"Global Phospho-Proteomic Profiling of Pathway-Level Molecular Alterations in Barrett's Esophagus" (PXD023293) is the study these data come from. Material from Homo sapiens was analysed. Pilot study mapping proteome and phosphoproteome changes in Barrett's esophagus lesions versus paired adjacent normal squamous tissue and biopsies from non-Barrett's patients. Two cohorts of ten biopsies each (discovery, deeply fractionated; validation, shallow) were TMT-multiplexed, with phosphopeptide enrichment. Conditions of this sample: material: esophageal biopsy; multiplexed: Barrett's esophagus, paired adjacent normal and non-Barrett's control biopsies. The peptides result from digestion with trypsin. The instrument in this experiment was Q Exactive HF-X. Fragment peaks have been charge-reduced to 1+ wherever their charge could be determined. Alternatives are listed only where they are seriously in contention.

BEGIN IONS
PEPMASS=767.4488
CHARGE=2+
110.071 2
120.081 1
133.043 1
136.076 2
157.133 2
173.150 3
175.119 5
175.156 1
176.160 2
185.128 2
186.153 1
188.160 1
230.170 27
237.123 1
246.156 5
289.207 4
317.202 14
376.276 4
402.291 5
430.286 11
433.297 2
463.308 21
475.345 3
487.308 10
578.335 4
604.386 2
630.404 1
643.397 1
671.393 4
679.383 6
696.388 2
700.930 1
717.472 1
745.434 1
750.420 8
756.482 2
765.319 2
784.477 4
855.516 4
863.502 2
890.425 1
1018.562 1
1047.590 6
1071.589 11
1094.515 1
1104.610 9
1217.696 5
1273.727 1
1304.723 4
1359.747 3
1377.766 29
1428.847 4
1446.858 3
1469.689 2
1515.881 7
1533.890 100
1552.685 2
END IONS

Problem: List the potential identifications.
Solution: [TMT6plex]-SLGPSLATDK[TMT6plex]S, probability 99%

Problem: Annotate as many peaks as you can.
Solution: 1533.890 [parent+], 230.170 [intact tag], 463.308 [y2+], 317.202 [b1+], 430.286 [b2+], 1071.589 [b9+], 487.308 [b3+], 1104.610 [y9+], 750.420 [y5+], 1047.590 [y8+], 679.383 [y4+], 402.291 [a2+], 1217.696 [y10+], 784.477 [b6+], 855.516 [b7+], 671.393 [b5+], 1428.847 [b10+], 578.335 [y3+], 289.207 [a1+], 756.482 [a6+], 863.502 [y6+], 643.397 [a5+]